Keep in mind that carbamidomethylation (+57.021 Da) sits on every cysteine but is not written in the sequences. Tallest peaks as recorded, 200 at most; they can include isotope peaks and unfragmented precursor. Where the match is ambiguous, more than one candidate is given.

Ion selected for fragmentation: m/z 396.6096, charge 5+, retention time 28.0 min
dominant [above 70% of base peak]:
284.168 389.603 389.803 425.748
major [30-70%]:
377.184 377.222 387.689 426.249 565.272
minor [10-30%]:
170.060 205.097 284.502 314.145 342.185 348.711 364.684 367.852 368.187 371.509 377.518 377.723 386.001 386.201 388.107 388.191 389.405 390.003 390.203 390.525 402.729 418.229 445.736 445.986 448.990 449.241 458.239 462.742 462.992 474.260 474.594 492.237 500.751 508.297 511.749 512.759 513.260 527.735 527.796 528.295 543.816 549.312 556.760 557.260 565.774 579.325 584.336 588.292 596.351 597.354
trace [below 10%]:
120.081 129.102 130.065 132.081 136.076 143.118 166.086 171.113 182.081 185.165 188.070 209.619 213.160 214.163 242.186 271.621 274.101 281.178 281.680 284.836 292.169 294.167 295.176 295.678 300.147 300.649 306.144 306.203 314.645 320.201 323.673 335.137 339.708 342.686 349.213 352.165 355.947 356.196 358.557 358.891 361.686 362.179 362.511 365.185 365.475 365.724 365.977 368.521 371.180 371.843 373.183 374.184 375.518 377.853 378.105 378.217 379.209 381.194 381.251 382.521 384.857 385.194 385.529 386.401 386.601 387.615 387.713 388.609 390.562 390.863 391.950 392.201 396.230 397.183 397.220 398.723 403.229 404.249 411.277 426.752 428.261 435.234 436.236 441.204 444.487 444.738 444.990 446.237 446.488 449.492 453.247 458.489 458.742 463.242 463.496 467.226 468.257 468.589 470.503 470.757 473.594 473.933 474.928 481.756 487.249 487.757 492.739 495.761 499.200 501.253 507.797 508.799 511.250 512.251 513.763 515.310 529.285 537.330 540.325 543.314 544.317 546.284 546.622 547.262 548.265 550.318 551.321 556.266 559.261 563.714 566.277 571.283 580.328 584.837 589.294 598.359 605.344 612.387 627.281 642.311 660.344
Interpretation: WRTDVRGEEPGLTRVAH (highly likely, 90%)
Modifications: none; Elemental formula: C85H135N29O26; Share of listed intensity explained: 30%; Bonds covered: 7 of 16; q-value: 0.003; Taxon: Chlamydomonas reinhardtii; Precursor neutral mass: 1978.012 Da; Order taken from the database: W1-R2, T3-D4, V5-E8, T13-H17
Fragment assignments:
mz,ion
271.621,b4-NH3^2+
284.168,y8^3+
284.502,y8^3+ isotope
284.836,y8^3+ 2nd isotope
292.169,y5^2+
339.708,y6-H2O^2+
348.711,y6^2+
349.213,y6^2+ isotope
373.183,internal RTD
377.184,b9^3+
377.222,y7^2+
377.518,b9^3+ isotope
377.723,y7^2+ isotope
377.853,b9^3+ 2nd isotope
425.748,y8^2+
426.249,y8^2+ isotope
426.752,y8^2+ 2nd isotope
428.261,internal GLTR
474.260,y13^3+
474.594,y13^3+ isotope
474.928,y13^3+ 2nd isotope
481.756,y9-NH3^2+
492.237,b8-NH3^2+
492.739,b8-NH3^2+ isotope
500.751,b8^2+
501.253,b8^2+ isotope
546.284,y15^3+
546.622,y15^3+ isotope
556.266,b9-H2O^2+
556.760,b9-NH3^2+
557.260,b9-NH3^2+ isotope
559.261,b4
565.272,b9^2+
565.774,b9^2+ isotope
566.277,b9^2+ 2nd isotope
642.311,b11^2+
660.344,p^3+

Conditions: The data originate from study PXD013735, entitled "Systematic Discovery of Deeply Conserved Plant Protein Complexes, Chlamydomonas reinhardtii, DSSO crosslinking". The sample is from Chlamydomonas reinhardtii. Native lysate fractionated on BioSep SEC-s-4000; fractions crosslinked with 0.5 mM DSSO for 1 h, ultrafiltered, reduced/alkylated, digested with trypsin or chymotrypsin, C18 desalted; Orbitrap Fusion Lumos, 135 min data-dependent MS2 (CID) and MS3 (HCD) crosslink method. Conditions of this sample: run type: fraction series; strain: UTEX 90; material: whole-cell native extract; treatment: DSSO crosslinking (0.5 mM, 1 hour); extract: size exclusion chromatography fraction of native extract; fraction: SEC fraction 14. Enzymatic digestion was performed using chymotrypsin. Fragmentation by CID; spectra measured on Orbitrap Fusion Lumos.